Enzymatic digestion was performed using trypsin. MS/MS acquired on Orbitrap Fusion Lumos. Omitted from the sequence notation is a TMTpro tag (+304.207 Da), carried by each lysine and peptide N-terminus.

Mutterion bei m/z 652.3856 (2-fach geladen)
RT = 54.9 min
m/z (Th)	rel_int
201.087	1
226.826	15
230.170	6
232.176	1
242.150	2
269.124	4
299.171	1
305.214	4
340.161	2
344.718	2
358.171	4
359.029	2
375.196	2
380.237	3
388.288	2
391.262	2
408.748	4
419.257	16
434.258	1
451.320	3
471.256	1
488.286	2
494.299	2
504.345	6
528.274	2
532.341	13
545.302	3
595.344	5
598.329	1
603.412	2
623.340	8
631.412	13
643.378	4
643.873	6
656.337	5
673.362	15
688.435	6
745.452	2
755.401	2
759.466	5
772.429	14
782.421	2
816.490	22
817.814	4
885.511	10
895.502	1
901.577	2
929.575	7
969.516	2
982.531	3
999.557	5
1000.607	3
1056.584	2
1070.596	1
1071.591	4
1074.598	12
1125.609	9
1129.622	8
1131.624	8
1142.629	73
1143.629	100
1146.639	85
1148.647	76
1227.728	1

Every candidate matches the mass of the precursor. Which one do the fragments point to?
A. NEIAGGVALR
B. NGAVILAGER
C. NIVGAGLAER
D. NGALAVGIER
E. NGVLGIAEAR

C = NIVGAGLAER. How many b and y ions does each candidate match? 3 for A, 5 for B, 14 for C, 3 for D and 6 for E.

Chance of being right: 0.99
Annotated peaks: 242.15 [int. AGL]; 299.17 [int. GAGL]; 305.21 [cleaved tag]; 358.17 [y3-NH3+]; 375.20 [y3+]; 391.26 [a1+]; 419.26 [b1+]; 434.26 [y9-H2O++]; 471.26 [y4-NH3+]; 488.29 [y4+]; 504.35 [a2+]; 528.27 [y5-NH3+]; 532.34 [b2+]; 545.30 [y5+]; 598.33 [y6-H2O+]; 603.41 [a3+]; 631.41 [b3+]; 643.38 [precursor-H2O++]; 643.87 [precursor-NH3++]; 656.34 [y7-NH3+]; 673.36 [y7+]; 688.44 [b4+]; 755.40 [y8-NH3+]; 759.47 [b5+]; 772.43 [y8+]; 816.49 [b6+]; 885.51 [y9+]; 901.58 [a7+]; 929.58 [b7+]; 1000.61 [b8+]